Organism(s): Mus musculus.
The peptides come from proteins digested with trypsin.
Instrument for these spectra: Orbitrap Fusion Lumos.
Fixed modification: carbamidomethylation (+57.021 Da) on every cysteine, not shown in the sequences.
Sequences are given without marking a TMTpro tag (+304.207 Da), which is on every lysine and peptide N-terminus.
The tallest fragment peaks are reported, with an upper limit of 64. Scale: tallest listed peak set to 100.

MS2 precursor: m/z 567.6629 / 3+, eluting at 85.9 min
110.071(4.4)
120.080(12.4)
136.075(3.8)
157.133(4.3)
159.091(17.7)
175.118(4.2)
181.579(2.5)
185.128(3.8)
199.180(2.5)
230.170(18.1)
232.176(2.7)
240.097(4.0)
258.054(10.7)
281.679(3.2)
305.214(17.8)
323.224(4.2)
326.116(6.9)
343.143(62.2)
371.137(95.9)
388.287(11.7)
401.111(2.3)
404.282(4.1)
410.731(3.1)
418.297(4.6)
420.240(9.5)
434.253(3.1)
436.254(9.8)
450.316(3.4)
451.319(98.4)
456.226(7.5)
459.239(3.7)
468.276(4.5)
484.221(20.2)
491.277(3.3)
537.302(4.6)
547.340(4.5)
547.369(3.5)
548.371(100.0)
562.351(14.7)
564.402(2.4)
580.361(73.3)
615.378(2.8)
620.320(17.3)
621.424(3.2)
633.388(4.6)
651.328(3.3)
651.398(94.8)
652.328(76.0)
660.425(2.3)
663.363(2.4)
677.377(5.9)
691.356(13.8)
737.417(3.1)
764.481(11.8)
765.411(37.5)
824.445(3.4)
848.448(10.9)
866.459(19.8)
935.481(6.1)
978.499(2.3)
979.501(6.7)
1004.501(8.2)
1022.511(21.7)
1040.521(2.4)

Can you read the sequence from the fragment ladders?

Given a precursor m/z of 567.6629 and a charge of 3+, the neutral mass equals 1699.967 Da.

From the N-terminus, the b series, with one proton (1.007) as its origin:
b1 436.254: +435.247 = M with the terminal +304.21
b2 537.302: +101.048 = T
b3 652.328: +115.026 = D
b4 765.411: +113.083 = L/I
b5 866.459: +101.048 = T
b7 1040.521: +174.062 = tentatively S + S
From: last b ion; to: whole peptide (MH+ - H2O); difference: 642.44 = a gap, left open

That gives MTDLT[gap 174.062][gap 642.44]; these steps do not settle the rest. L stands for leucine or isoleucine, which have the same mass.

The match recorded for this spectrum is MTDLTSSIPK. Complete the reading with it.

174.062 = SS (calculated 174.064)
642.44 = IPK(tmtpro) (calculated 642.439)
Whole peptide: calculated 1699.968 Da, measured 1699.967.

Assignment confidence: almost certain
Peak identities:
m/z 451.319: y1 +K
m/z 548.371: y2 +P
m/z 436.254: b1 +M
m/z 537.302: b2 +T
m/z 652.328: b3 +D
m/z 765.411: b4 +L
m/z 866.459: b5 +T
m/z 1040.521: b7 +SS
m/z 848.448: b5-18
m/z 935.481: b6-18
m/z 1022.511: b7-18
m/z 737.417: a4
m/z 305.214: cleaved tag